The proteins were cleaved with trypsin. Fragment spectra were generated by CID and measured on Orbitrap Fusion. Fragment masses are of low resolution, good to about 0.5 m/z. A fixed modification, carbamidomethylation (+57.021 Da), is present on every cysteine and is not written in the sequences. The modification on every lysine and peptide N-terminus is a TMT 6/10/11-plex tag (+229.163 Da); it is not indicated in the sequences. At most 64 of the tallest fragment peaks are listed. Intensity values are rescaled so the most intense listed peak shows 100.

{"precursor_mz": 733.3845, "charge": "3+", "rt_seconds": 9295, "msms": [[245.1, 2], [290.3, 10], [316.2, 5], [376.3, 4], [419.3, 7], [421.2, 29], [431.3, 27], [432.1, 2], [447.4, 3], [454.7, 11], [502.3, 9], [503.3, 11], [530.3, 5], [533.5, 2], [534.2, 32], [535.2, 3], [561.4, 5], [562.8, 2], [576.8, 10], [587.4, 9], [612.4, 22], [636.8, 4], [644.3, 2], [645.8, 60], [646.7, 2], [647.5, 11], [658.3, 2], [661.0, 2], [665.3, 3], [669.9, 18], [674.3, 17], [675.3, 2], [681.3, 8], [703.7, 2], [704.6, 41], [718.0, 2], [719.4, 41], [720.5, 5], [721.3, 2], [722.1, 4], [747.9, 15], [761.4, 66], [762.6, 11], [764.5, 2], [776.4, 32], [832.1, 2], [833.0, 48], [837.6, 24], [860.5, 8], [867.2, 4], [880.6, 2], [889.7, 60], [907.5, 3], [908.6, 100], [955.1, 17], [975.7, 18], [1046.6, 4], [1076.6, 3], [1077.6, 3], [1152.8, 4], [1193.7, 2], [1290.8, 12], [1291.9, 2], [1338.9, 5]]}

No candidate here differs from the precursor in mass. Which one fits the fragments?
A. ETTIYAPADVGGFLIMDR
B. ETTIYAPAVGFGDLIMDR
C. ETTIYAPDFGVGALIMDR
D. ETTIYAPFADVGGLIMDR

D (ETTIYAPFADVGGLIMDR). Matched b and y ions stand at 15 for A, 14 for B, 14 for C and 19 for D.

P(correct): 0.99
Identified fragments: 290.3 y2+, 421.2 y3+, 534.2 y4+, 535.2 y4+ M+1, 561.4 b3+, 612.4 b9++, 645.8 y12++, 647.5 y5+, 669.9 b10++, 674.3 b4+, 675.3 b4+ M+1, 681.3 y13++, 704.6 y6+, 719.4 b11++, 747.9 b12++, 761.4 y7+, 776.4 b13++, 833.0 b14++, 837.6 b5+, 860.5 y8+, 889.7 b15++, 908.6 b6+, 955.1 b16++, 975.7 y9+, 1046.6 y10+, 1152.8 b8+, 1193.7 y11+, 1290.8 y12+, 1291.9 y12+ M+1, 1338.9 b10+